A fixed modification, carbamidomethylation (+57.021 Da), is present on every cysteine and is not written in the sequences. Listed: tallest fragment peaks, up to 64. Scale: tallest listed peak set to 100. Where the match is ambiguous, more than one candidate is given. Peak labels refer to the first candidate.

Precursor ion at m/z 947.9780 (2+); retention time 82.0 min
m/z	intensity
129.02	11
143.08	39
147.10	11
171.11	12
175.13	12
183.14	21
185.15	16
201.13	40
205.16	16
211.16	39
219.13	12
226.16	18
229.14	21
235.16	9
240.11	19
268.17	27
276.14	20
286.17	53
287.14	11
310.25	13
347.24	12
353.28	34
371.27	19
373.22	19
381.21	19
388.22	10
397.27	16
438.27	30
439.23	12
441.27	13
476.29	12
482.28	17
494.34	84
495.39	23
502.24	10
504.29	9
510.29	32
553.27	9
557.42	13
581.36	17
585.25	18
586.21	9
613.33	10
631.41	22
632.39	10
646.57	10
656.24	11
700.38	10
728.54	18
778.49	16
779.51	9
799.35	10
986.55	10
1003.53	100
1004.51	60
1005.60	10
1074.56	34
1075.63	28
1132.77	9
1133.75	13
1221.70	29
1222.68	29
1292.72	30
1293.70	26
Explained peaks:
1003.53,y8
494.34,y4
1004.51,y8+i
286.17,b3
201.13,a2
211.16,b2-18
1074.56,y9
1292.72,y11
438.27,b5-18
1221.70,y10
1075.63,y9+i
268.17,b3-18
1293.70,y11+i
495.39,y4+i
631.41,y5
229.14,b2
371.27,a4
381.21,b4-18
585.25,b6-18
778.49,y6
397.27,y3
310.25,y2
476.29,y4-18
439.23,b5-18+i
147.10,y1
613.33,y5-18
632.39,y5+i
986.55,y8-17
779.51,y6+i
Peptide: EVGIGFAFAPQFHPSYK (high)
Mods: none
Chemical formula: C92H127N21O23
Precursor mass error: +0.0 ppm
Cleavages seen: 12 of 16
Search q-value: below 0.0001
Source protein: Anthranilate phosphoribosyltransferase (trpD, A0R048)

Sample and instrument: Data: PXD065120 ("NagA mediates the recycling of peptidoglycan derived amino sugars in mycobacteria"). Sample from Mycolicibacterium smegmatis. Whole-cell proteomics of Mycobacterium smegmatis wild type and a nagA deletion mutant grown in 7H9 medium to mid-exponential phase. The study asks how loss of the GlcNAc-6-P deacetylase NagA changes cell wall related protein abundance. Conditions of this sample: material: whole cells; medium: Middlebrook 7H9; time: mid-exponential phase (OD600 0.8); genotype: wild type. Digest: trypsin. The instrument used was Orbitrap Fusion. MS2 resolution: low (0.5 m/z tolerance).